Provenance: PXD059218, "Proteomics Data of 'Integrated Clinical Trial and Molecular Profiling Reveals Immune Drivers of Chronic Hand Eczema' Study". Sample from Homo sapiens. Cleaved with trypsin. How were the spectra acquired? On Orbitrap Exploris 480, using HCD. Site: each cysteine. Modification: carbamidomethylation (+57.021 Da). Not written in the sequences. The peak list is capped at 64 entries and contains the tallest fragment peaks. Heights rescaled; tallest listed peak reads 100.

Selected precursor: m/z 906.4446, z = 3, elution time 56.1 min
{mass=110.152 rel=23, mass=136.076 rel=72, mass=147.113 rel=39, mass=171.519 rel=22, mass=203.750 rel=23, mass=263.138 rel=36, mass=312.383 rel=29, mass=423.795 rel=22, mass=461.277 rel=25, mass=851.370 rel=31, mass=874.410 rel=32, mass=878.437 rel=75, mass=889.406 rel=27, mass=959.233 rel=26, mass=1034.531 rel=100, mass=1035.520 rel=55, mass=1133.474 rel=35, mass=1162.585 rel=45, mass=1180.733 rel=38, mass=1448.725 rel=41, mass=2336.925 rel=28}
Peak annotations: y1 +K at 147.113; y5 at 461.277; y9 at 878.437; y11 +GV at 1034.531; y12 +Q at 1162.585; y16 at 1448.725; b2 +VY at 263.138; Y immonium at 136.076
Best hit: VYSANGFTTQTVGASAQGVCGTVGSGIK
Estimated confidence: 0.90
Mods: only the fixed ones | Chemical formula: C115H185N33O41S | Calculated mass: 2716.3126 Da | Error: -0.2 ppm | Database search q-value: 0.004 | Organism: Homo sapiens | Observed mass: 2716.312 Da